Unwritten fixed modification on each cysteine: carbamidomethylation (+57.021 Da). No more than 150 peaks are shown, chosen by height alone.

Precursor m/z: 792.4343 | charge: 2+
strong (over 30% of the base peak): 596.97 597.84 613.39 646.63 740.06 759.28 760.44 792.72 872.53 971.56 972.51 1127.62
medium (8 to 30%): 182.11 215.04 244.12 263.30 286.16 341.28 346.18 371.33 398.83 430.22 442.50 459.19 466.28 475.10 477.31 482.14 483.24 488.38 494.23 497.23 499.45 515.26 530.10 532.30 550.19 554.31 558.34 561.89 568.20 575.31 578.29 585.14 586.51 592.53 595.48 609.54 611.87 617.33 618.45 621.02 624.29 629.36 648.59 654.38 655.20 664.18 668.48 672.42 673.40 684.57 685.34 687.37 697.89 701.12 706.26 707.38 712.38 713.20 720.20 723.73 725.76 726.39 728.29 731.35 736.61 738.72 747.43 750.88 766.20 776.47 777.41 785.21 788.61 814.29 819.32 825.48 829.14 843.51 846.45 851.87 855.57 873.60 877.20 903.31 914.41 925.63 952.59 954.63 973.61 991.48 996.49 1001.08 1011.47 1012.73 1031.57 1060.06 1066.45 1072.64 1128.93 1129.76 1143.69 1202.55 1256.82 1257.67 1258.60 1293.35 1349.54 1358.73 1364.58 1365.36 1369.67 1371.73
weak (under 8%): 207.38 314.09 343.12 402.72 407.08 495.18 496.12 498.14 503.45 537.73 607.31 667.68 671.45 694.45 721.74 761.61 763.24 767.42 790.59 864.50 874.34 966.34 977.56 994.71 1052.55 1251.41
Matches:
1) DVLEGVVLSPSLEAR [0.99]
Theoretical neutral mass: 1582.8566 Da
Precursor mass error: -1.6 ppm
Share of listed intensity explained: 25%
Neutral mass: 1582.854 Da
Order taken from the database: D1-V2, G5-V6, L12-R15
Peak identities:
215.04,b(2)
488.38,y(4)
558.34,y(5)-NH3
575.31,y(5)
613.39,b(6)
654.38,y(6)-H2O
672.42,y(6)
694.45,b(7)-H2O
712.38,b(7)
759.28,y(7)
760.44,y(7) isotope
825.48,b(8)
872.53,y(8)
873.60,y(8) isotope
971.56,y(9)
972.51,y(9) isotope
1052.55,y(10)-H2O
1127.62,y(11)
1256.82,y(12)

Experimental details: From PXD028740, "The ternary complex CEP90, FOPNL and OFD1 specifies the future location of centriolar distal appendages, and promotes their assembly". The sample was obtained from Homo sapiens. The sample: strain: HEK293 Flp-In T-REx; material: centrosome-nucleus complexes; extract: streptavidin pull-down (BioID). Protein digestion was performed with trypsin. The measurements used Orbitrap Fusion as the mass spectrometer and CID for fragmentation. Fragments were measured at unit resolution, so match them within 0.5 m/z.